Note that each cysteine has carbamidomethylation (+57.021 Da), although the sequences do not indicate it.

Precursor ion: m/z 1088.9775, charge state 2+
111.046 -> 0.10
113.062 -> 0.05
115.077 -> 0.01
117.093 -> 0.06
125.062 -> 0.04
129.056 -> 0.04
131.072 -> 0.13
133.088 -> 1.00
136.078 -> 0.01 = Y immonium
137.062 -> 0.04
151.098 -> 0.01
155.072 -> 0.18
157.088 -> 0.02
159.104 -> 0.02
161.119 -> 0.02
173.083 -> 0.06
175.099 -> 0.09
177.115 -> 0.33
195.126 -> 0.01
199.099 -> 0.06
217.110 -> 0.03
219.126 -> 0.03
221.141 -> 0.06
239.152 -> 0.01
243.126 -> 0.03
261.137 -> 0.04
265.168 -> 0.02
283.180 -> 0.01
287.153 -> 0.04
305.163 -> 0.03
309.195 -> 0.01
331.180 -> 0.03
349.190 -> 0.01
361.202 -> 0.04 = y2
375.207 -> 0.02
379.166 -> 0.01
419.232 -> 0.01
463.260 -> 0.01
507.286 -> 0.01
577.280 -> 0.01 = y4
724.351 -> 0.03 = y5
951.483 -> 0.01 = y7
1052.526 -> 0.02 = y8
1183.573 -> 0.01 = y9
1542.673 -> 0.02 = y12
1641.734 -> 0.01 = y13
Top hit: AN[Deamidated]GYEVDDEMTNIFTDWR
Posterior probability: 80%
Next best: none

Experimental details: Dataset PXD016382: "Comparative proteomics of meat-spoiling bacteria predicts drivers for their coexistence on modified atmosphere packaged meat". Recorded for this sample: material: bacterial cells; medium: meat simulation medium; time: exponential growth phase. Protease: trypsin. How were the spectra acquired? On Q Exactive HF-X, using HCD.